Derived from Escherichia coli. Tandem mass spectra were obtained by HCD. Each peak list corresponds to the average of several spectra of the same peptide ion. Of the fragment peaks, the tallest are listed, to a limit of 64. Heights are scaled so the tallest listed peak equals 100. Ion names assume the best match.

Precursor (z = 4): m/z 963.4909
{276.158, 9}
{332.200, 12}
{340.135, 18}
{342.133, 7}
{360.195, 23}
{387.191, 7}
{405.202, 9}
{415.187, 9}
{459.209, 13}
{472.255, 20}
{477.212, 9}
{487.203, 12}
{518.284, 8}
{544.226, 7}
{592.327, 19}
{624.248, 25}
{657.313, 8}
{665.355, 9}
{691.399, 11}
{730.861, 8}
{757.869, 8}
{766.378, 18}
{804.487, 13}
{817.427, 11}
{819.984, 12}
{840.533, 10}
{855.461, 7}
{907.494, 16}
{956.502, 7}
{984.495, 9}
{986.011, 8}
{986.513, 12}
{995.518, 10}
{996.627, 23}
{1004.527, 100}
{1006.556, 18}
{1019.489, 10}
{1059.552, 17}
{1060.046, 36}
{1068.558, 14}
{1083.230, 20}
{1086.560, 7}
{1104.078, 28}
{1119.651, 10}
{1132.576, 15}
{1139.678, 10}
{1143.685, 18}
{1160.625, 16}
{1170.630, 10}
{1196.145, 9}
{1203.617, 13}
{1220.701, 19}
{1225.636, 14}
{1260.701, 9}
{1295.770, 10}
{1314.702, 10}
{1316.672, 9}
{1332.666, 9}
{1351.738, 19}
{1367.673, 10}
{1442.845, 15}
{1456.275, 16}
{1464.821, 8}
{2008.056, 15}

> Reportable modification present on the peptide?
No, there is none to report.

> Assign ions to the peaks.
  276.158 y2 +EK
  405.202 y3 +E
  518.284 y4 +I
  665.355 y5 +F
  907.494 y7 +NK
  1006.556 y8 +V
  1119.651 y9 +L
  1220.701 y10 +T
  1351.738 y11 +M
  1464.821 y12 +L
  2008.056 y17
  1004.527 y17^2
  1068.558 y18^2 +Q
  1104.078 y19^2 +A
  1160.625 y20^2 +L
  1196.145 y21^2 +A
  477.212 b4
  1019.489 b9
  1132.576 b10 +L
  1203.617 b11 +A
  1332.666 b12 +E
  730.861 b13^2 +Q
  766.378 b14^2 +A
  387.191 y3-H2O
  995.518 y17-H2O^2
  1059.552 y18-H2O^2
  1060.046 y18-NH3^2
  459.209 b4-H2O
  757.869 b14-NH3^2
  415.187 int PTTD
  544.226 int PTTDE
  657.313 int PTTDEL

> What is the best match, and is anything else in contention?
NTNFEDAKVLAEQALAQPTTDELMTLVNKFIEEK
Assignment confidence: 99%

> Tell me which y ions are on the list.
y2, y3, y4, y5, y7, y8, y9, y10, y11, y12, y17, y18, y19, y20 and y21.